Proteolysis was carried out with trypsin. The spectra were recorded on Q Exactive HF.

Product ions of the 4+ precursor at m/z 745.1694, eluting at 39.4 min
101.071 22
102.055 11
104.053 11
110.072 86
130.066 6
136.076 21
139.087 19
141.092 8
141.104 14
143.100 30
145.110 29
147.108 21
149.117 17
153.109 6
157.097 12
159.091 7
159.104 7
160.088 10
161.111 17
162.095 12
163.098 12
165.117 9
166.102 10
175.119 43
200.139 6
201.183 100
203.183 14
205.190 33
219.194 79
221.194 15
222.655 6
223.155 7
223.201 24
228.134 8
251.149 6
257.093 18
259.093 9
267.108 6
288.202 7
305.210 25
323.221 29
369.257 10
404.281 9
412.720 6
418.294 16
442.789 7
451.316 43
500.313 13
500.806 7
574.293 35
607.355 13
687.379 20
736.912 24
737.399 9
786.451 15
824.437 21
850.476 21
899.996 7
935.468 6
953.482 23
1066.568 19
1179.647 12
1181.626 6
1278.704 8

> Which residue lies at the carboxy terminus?
Arginine (R).

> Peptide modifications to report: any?
Yes - an iTRAQ 8-plex tag on the N-terminus, an iTRAQ 8-plex tag on K1 and deamidation on N5.

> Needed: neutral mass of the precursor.
2976.648 Da = 4 × (m/z − 1.00728).

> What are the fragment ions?
175.119 = y1 +R, 574.293 = y5, 687.379 = y6 +I, 824.437 = y7 +H, 412.720 = y7++, 953.482 = y8 +E, 1066.568 = y9 +I, 1179.647 = y10 +L, 1278.704 = y11 +V, 369.257 = b1++ +[iTRAQ8plex]-K[iTRAQ8plex], 442.789 = b2++ +F, 500.313 = b3++ +D, 607.355 = b5++ +VN[Deamidated], 736.912 = b8++ +TSA, 786.451 = b9++ +V, 850.476 = b10++ +Q, 899.996 = b11++ +V, 935.468 = y8-H2O, 101.071 = immonium Q, 102.055 = immonium E, 110.072 = immonium H, 305.210 = cleaved tag

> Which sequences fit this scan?
[iTRAQ8plex]-K[iTRAQ8plex]FDVN[Deamidated]TSAVQVLIEHIGNLDR
Assignment confidence: fairly confident, 95%

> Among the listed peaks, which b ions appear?
b1, b2, b3, b5, b8, b9, b10 and b11.

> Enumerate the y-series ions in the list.
y1, y5, y6, y7, y8, y9, y10 and y11.

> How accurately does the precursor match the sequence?
Calc. m/z 745.1696, error -0.3 ppm.

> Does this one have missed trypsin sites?
1 missed: after K1.